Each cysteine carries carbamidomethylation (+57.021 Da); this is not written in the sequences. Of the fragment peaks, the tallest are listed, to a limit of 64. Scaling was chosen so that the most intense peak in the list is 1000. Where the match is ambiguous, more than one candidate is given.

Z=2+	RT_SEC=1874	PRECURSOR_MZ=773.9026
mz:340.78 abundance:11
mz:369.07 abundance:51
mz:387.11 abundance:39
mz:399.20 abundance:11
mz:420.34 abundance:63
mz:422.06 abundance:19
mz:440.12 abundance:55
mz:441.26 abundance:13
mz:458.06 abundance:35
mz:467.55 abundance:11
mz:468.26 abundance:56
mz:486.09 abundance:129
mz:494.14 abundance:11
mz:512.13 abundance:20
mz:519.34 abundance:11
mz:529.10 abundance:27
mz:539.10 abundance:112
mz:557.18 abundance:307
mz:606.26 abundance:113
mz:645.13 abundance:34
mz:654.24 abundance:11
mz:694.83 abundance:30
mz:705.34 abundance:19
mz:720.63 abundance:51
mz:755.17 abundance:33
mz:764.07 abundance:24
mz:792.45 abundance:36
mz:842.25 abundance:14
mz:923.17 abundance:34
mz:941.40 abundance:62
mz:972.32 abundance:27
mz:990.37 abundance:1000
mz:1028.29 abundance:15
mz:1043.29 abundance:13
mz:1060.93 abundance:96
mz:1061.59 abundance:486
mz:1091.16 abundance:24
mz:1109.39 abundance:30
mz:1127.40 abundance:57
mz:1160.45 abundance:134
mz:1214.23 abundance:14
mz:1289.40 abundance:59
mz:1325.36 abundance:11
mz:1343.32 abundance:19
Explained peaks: [(420.34, "y4"), (606.26, "y6 +SV"), (705.34, "y7 +V"), (792.45, "y8 +S"), (990.37, "y10 +PT"), (1061.59, "y11 +A"), (1160.45, "y12 +V"), (1289.40, "y13 +E"), (645.13, "y13^2+"), (694.83, "y14^2+ +V"), (387.11, "b4"), (486.09, "b5 +V"), (557.18, "b6 +A"), (654.24, "b7 +P"), (755.17, "b8 +T"), (941.40, "b10 +SV"), (1127.40, "b12 +SV"), (972.32, "y10-18"), (369.07, "b4-18"), (468.26, "b5-18"), (539.10, "b6-18"), (1109.39, "b12-18"), (458.06, "a5"), (529.10, "a6")]
Candidates:
1. SAVEVAPTSVSVSEGK (confident, 99%)
Modified residues: none
Molecular formula: C65H111N17O26
Calculated monoisotopic mass: 1545.7886 Da
Precursor mass error: +1.3 ppm
Intensity explained: 86%
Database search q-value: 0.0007

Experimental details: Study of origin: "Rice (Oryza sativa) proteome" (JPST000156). The sample analysed here came from Oryza sativa. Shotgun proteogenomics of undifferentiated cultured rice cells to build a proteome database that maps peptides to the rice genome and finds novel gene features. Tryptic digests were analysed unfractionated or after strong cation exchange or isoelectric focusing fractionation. Sample details: material: undifferentiated cultured cells; extract: tryptic digest; fraction: SCX flow-through. Enzyme used for proteolysis: trypsin. Precursors were fragmented using CID; instrument: LTQ Orbitrap. Fragment tolerance: 0.5 m/z.